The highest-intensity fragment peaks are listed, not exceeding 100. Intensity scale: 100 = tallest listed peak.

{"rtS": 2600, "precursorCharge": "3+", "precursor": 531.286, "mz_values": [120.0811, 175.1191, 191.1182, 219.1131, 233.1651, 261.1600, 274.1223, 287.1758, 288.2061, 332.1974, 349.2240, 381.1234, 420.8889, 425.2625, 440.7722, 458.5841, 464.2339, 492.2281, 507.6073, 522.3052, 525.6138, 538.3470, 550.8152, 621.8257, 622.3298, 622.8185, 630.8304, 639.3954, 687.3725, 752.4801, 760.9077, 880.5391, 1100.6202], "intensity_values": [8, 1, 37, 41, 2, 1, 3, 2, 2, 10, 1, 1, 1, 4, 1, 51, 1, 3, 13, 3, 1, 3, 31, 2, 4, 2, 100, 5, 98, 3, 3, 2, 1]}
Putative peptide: AFIC[Carbamidomethyl]GYQLTLHLR (0.99)
Share of listed intensity explained: 98%; Neutral mass: 1590.836 Da; Residues the ladder does not order: none
Peak labels: y10++ at 630.8304; y11++ at 687.3725; y11+++ at 458.5841; b2 at 219.1131; a2 at 191.1182; y9++ at 550.8152; y12+++ at 507.6073; b3 at 332.1974; immonium F at 120.0811; y5 at 639.3954; y3 at 425.2625; IC[Carbamidomethyl] internal at 274.1223; y8++ at 522.3052; y4 at 538.3470; y6 at 752.4801; y12++ at 760.9077; b4 at 492.2281; y10-H2O++ at 621.8257; y7 at 880.5391; FI-CO internal at 233.1651; y2 at 288.2061; y7++ at 440.7722; y10+++ at 420.8889; p-NH3+++ at 525.6138; y1 at 175.1191; y9 at 1100.6202; FI internal at 261.1600; C[Carbamidomethyl]GY internal at 381.1234; a4 at 464.2339

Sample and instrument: Experimental condition: run type: standard. The method of fragmentation was HCD. The peptides are synthetic standards.